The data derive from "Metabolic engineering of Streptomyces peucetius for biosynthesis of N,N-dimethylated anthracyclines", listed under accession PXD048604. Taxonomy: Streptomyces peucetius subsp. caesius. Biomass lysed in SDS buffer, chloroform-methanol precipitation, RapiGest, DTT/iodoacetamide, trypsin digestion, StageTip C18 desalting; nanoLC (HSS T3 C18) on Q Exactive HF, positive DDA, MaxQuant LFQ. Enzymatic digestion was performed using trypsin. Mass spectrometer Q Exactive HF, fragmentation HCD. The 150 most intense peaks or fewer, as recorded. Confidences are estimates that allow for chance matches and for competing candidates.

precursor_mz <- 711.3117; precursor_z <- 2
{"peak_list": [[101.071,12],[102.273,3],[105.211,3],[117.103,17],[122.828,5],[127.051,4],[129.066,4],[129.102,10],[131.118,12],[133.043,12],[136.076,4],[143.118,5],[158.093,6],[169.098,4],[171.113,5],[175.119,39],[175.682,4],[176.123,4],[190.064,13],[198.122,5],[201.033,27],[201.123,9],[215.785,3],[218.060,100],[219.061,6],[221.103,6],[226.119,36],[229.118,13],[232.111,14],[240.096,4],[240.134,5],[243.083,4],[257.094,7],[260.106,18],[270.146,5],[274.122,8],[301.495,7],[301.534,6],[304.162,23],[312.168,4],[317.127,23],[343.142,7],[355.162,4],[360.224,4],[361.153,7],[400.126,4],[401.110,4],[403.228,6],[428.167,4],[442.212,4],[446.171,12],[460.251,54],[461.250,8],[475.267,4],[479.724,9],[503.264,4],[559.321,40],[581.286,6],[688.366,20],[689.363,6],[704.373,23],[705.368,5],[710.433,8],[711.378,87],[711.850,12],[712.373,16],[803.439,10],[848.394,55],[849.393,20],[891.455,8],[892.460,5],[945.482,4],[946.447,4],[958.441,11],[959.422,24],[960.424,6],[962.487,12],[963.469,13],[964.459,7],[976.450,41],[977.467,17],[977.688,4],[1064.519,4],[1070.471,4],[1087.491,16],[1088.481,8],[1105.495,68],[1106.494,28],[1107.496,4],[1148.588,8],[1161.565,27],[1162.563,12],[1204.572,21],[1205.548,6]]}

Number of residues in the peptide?
Length: 12 residues.

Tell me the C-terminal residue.
R, that is, arginine.

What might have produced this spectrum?
GC[Carbamidomethyl]VEQC[Carbamidomethyl]EVGVER [99%]

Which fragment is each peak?
175.119 y1 | 304.162 y2 | 403.228 y3 | 460.251 y4 | 559.321 y5 | 688.366 y6 | 848.394 y7 | 976.450 y8 | 1105.495 y9 | 1204.572 y10 | 218.060 b2 | 317.127 b3 | 446.171 b4 | 158.093 y1-NH3 | 958.441 y8-H2O | 959.422 y8-NH3 | 479.724 y8-H2O^2 | 1087.491 y9-H2O | 190.064 a2 | 201.123 int. VE-CO | 229.118 int. VE | 101.071 Imm-Q | 133.043 Imm-C(cam) | 176.123 y1 M+1 | 219.061 b2 M+1 | 461.250 y4 M+1 | 689.363 y6 M+1 | 849.393 y7 M+1 | 960.424 y8-NH3 M+1 | 1106.494 y9 M+1 | 1107.496 y9 M+2
Probably mixed in: VC[Carbamidomethyl]PTC[Carbamidomethyl]VGTGQVSR/2 at m/z 710.84, with 260.106 b2 | 704.373 y7 | 803.439 y8 | 963.469 y9 | 1064.519 y10 | 1161.565 y11